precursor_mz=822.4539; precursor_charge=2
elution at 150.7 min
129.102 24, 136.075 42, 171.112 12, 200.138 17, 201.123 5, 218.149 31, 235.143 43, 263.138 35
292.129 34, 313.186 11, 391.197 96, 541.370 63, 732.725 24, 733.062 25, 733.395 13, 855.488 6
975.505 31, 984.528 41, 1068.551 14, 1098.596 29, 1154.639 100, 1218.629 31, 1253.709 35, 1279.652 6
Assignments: 218.149 y(2); 541.370 y(5); 855.488 y(8); 984.528 y(9); 1154.639 y(11); 1253.709 y(12); 263.138 b(2); 391.197 b(3); 129.102 y(1)-H2O; 200.138 y(2)-H2O; 201.123 y(2)-NH3; 235.143 a(2); 171.112 GI internal; 292.129 YQ internal; 136.075 Y immonium
Match: VYQVGIEDAQPLIAK, tentative, 60%; alternatively VYQVGIEGEQPLIAK, doubtful, 35%
More than one peptide fits the precursor and some of the fragments.

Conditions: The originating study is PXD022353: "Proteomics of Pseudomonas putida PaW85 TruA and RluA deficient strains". This one is from Pseudomonas putida KT2440. Recorded for this sample: strain: PaW85 (KT2440 isogenic); material: whole cells; genotype: truA deletion; medium: M9 glucose + casamino acids; time: mid-log phase. Protease used: trypsin. The data come from LTQ Orbitrap XL.